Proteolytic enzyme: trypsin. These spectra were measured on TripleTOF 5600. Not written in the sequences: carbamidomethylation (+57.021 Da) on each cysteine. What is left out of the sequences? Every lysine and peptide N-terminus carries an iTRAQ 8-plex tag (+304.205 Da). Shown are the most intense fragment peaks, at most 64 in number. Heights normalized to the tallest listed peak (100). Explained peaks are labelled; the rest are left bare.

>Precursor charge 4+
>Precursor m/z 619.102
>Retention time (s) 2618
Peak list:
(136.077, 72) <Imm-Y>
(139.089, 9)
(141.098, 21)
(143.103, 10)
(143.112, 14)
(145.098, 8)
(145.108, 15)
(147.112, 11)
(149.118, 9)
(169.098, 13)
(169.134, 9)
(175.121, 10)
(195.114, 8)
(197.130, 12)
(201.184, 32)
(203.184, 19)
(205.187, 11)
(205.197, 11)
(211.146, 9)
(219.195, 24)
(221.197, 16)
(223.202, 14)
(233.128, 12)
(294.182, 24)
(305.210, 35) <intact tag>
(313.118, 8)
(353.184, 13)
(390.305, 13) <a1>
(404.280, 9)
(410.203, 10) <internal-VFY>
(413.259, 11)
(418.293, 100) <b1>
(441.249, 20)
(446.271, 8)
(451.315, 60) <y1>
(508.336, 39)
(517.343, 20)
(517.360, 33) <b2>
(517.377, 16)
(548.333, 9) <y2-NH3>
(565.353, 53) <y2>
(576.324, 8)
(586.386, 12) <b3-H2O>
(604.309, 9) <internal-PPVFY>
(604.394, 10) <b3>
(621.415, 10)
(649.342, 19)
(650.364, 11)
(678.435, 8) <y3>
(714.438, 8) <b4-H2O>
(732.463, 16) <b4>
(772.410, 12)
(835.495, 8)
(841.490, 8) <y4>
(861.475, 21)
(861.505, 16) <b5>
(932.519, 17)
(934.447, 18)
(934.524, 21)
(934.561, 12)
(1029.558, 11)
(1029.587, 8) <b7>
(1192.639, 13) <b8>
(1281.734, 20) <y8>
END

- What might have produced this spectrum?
  IVSQEPAYPPVFYLNK [confident]

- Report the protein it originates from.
  Cadherin domain-containing protein (DSG2, A0ABI7XP77), residues 395 to 410.

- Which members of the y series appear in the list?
  y1, y2, y3, y4 and y8.